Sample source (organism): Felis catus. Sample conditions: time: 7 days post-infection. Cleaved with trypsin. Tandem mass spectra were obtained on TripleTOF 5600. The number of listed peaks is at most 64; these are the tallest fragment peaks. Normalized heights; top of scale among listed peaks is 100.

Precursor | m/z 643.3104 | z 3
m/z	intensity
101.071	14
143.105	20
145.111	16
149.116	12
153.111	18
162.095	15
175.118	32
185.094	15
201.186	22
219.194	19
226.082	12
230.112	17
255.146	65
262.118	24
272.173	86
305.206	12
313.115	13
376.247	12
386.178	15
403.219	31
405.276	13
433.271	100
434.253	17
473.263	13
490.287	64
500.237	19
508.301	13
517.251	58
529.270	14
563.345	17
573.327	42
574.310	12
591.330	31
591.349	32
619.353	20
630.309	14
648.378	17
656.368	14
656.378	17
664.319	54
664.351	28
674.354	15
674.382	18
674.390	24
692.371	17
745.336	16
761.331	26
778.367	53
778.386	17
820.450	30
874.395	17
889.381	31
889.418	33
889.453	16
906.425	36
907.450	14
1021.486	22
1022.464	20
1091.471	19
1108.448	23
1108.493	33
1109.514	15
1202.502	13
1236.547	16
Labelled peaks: y1 (175.118), y5 (529.270), y6 (630.309), y7 (745.336), y8 (874.395), b1 (434.253), b2-H2O (473.263), a3 (591.349), imm(Q) (101.071)
Proposed peptide: [+304.2054]-EGQAPGPLEDTPGEAR, high, 90%
Modifications: an iTRAQ 8-plex tag on the N-terminus
Formula: C74[13C]7H130N23[15N]O30
Monoisotopic mass: 1926.9590 Da
Precursor error: -25.7 ppm
Backbone bonds with an ion: 6 of 15
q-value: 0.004
Protein: Pleckstrin homology and RUN domain containing M2 (PLEKHM2, A0ABI8AN93)
Position in protein: 729-744
Measured neutral mass: 1926.909 Da